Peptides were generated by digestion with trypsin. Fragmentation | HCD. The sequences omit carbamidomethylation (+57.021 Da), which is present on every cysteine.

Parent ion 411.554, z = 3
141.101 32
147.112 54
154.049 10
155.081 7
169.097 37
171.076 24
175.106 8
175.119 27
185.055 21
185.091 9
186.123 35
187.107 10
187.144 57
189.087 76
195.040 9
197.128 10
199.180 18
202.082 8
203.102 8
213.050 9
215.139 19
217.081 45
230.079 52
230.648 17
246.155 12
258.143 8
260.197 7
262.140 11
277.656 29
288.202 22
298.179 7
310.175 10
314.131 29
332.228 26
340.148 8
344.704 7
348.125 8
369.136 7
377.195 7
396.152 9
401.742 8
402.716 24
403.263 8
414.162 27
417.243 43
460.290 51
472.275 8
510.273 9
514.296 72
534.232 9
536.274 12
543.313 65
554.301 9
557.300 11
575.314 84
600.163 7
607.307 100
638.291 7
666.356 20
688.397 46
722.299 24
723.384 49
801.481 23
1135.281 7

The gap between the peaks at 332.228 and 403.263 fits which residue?
The match is alanine (A): gap 71.035, residue mass 71.037.

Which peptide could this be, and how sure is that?
DNTTIIDGAGKK
Confidence: confident, 99%

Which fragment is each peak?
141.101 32 unassigned
147.112 54 y(1)
154.049 10 unassigned
155.081 7 unassigned
169.097 37 unassigned
171.076 24 unassigned
175.106 8 unassigned
175.119 27 unassigned
185.055 21 unassigned
185.091 9 unassigned
186.123 35 unassigned
187.107 10 unassigned
187.144 57 unassigned
189.087 76 unassigned
195.040 9 unassigned
197.128 10 unassigned
199.180 18 unassigned
202.082 8 a(2)
203.102 8 unassigned
213.050 9 b(2)-NH3
215.139 19 unassigned
217.081 45 unassigned
230.079 52 b(2)
230.648 17 y(5) 2+
246.155 12 unassigned
258.143 8 unassigned
260.197 7 unassigned
262.140 11 unassigned
277.656 29 unassigned
288.202 22 unassigned
298.179 7 unassigned
310.175 10 unassigned
314.131 29 unassigned
332.228 26 y(3)
340.148 8 unassigned
344.704 7 y(7) 2+
348.125 8 unassigned
369.136 7 unassigned
377.195 7 unassigned
396.152 9 unassigned
401.742 8 unassigned
402.716 24 unassigned
403.263 8 y(4)
414.162 27 b(4)-H2O
417.243 43 unassigned
460.290 51 y(5)
472.275 8 unassigned
510.273 9 unassigned
514.296 72 unassigned
534.232 9 unassigned
536.274 12 unassigned
543.313 65 unassigned
554.301 9 unassigned
557.300 11 y(6)-H2O
575.314 84 y(6)
600.163 7 unassigned
607.307 100 unassigned
638.291 7 unassigned
666.356 20 unassigned
688.397 46 y(7)
722.299 24 unassigned
723.384 49 unassigned
801.481 23 y(8)
1135.281 7 unassigned

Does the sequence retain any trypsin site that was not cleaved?
Yes: after K11 (1 in all).

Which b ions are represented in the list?
b2.

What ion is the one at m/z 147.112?
m/z: 147.112 | Ion: y(1) | Description: the last residue (K), charge 1+